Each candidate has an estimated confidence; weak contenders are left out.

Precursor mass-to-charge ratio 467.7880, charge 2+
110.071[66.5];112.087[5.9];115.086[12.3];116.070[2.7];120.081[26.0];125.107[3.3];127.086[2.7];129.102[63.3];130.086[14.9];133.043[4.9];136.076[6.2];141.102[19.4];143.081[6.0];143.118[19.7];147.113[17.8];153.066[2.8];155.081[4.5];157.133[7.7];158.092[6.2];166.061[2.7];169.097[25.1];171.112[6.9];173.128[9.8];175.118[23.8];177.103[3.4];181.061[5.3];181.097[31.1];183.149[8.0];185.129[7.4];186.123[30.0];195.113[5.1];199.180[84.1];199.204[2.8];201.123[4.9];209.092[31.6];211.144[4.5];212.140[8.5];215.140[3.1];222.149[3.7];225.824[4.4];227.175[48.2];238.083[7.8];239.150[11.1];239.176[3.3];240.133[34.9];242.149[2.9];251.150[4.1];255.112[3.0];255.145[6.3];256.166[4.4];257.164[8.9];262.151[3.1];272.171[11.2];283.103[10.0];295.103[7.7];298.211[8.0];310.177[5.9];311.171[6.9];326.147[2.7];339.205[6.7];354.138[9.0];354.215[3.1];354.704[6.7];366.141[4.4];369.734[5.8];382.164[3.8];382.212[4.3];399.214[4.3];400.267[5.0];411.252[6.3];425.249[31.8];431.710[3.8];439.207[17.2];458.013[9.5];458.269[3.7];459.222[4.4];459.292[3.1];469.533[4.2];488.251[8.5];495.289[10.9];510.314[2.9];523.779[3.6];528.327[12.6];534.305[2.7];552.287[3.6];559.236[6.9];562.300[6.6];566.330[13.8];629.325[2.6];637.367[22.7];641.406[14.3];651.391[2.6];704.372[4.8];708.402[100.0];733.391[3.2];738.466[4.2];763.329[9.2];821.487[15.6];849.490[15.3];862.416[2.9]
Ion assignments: 129.102 = y(1)-H2O, 130.086 = y(1)-NH3, 136.076 = imm. Y, 147.113 = y(1), 199.180 = a(2), 227.175 = b(2), 256.166 = int LAA, 298.211 = b(3), 310.177 = y(2), 354.704 = y(6) 2+, 411.252 = y(7) 2+, 495.289 = y(3), 566.330 = y(4), 637.367 = y(5), 708.402 = y(6), 821.487 = y(7)
Proposed peptides:
- ILAAAK[+57.0215]YK, probability 90%
Calculated mass: 933.5648 Da; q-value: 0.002; Stretches of unproven order: none

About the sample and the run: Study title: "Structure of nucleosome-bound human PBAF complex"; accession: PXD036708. Taxon: Homo sapiens. The sample: strain: Expi293F; material: purified recombinant PBAF complex bound to acetylated nucleosome; treatment: DSS cross-linking with ADP-BeF3. For digestion, trypsin was used. MS/MS on Q Exactive, fragmentation by HCD.